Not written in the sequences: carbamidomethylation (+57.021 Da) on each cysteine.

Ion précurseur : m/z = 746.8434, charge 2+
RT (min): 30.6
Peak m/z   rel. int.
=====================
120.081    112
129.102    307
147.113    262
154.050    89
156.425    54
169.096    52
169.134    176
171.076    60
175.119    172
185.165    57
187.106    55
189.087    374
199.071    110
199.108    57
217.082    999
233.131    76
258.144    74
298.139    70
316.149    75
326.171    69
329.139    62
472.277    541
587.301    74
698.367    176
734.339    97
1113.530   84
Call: SEVSEQVM(+15.99)DPVEK
Reliability: 0.99
Intensity explained: 73%
Protein's organism: Phaeocystis antarctica
Observed mass: 1491.672 Da
Order taken from the database: S1-E2, S4-V7, P10-E12
Peak annotations: {"129.102": "y1-H2O", "147.113": "y1", "169.096": "VS-H2O internal", "187.106": "VS internal", "189.087": "a2", "199.071": "b2-H2O", "217.082": "b2", "258.144": "y2-H2O", "298.139": "b3-H2O", "316.149": "b3", "326.171": "PVE internal", "472.277": "y4", "587.301": "y5", "734.339": "y6"}

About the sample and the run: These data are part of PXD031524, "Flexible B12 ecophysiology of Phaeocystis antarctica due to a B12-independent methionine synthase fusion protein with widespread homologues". Taxon: Phaeocystis antarctica. enzyme=trypsin. Instrument | Q Exactive.